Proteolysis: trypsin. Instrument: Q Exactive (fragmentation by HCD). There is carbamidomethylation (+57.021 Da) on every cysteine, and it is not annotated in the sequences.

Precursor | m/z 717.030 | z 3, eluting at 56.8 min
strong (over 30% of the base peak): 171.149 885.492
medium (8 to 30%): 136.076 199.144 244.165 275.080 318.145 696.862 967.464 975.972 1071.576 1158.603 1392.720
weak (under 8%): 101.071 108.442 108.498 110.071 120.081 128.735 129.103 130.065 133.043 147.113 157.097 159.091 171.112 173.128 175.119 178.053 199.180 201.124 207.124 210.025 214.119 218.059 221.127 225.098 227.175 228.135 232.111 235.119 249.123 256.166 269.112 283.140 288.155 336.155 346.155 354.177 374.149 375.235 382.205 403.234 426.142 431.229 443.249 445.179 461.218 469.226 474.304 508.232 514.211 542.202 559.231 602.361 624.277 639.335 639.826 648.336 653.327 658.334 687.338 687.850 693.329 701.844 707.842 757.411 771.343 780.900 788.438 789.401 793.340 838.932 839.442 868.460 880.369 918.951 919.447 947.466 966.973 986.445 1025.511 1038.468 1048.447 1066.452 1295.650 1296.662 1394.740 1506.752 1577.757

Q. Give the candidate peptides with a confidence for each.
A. VVGGCVANPHSWPWQVSLR
Est. probability: 99%

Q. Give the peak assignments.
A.
* 101.071 = imm. Q
* 110.071 = imm. H
* 129.103 = int. VG-CO
* 133.043 = imm. C(cam)
* 157.097 = int. VG
* 159.091 = imm. W
* 171.112 = int. VA
* 171.149 = a(2)
* 173.128 = int. SL-CO
* 175.119 = y(1)
* 199.144 = b(2)
* 201.124 = int. SL
* 207.124 = int. PH-CO
* 214.119 = int. VGG
* 218.059 = int. GC
* 225.098 = int. HS
* 228.135 = int. QV
* 235.119 = int. PH
* 256.166 = b(3)
* 275.080 = int. GGC
* 283.140 = int. ANP
* 374.149 = int. VGGC
* 375.235 = y(3)
* 443.249 = y(7)^2+
* 474.304 = y(4)
* 508.232 = int. PHSW
* 602.361 = y(5)
* 639.335 = y(10)-H2O^2+
* 639.826 = y(10)-NH3^2+
* 648.336 = y(10)^2+
* 687.850 = y(11)-H2O^2+
* 696.862 = y(11)^2+
* 788.438 = y(6)
* 789.401 = y(13)^2+
* 838.932 = y(14)^2+
* 868.460 = y(7)-NH3
* 885.492 = y(7)
* 918.951 = y(15)^2+
* 919.447 = y(15)^2+ M+1
* 947.466 = y(16)^2+
* 966.973 = y(17)-H2O^2+
* 967.464 = y(17)-NH3^2+
* 975.972 = y(17)^2+
* 1025.511 = y(18)^2+
* 1071.576 = y(8)
* 1158.603 = y(9)
* 1392.720 = y(11)
* 1506.752 = y(12)